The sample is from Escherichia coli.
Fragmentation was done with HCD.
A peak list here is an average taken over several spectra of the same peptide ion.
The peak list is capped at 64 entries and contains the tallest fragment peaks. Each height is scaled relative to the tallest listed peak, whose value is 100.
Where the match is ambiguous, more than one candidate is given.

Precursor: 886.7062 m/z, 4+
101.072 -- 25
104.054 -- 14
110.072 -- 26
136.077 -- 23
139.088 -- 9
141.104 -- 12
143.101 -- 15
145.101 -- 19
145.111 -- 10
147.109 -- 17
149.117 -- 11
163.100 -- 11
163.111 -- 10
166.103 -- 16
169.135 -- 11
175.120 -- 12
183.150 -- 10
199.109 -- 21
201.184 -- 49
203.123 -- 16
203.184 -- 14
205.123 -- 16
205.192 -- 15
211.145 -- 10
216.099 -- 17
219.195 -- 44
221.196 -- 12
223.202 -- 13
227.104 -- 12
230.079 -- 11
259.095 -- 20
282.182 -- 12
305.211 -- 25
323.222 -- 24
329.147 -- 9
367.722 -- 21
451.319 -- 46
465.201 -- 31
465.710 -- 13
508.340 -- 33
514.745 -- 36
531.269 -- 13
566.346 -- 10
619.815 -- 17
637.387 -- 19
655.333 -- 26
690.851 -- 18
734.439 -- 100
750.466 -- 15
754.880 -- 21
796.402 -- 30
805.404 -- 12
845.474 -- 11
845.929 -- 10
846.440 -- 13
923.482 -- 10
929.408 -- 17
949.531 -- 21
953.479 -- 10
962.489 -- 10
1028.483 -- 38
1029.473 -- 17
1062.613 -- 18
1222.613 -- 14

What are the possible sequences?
{"(itraq8)-C(cam)PDHDVPLAAQTVSQMVDNVLSQPEGK(itraq8)": 0.99}

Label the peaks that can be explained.
y1 +K(itraq8)	451.319
y2 +G	508.340
y3 +E	637.387
y4 +P	734.439
y4++	367.722
y6 +SQ	949.531
y7 +L	1062.613
b5	929.408
b6 +V	1028.483
b6++	514.745
b8++ +PL	619.815
b9++ +A	655.333
b10++ +A	690.851
b11++ +Q	754.880
b12++ +T	805.404
b15++ +VSQ	962.489
y5-NH3	845.474
b13-H2O++	845.929
b15-H2O++	953.479
internal PL-CO	183.150
internal PE-CO	199.109
internal PL	211.145
internal SQ	216.099
internal PE	227.104
internal DN	230.079
internal PLA	282.182
internal VDN	329.147
imm. Q	101.072
imm. M	104.054
imm. H	110.072
intact tag	305.211
b13-H2O++ isotope	846.440
b6 isotope	1029.473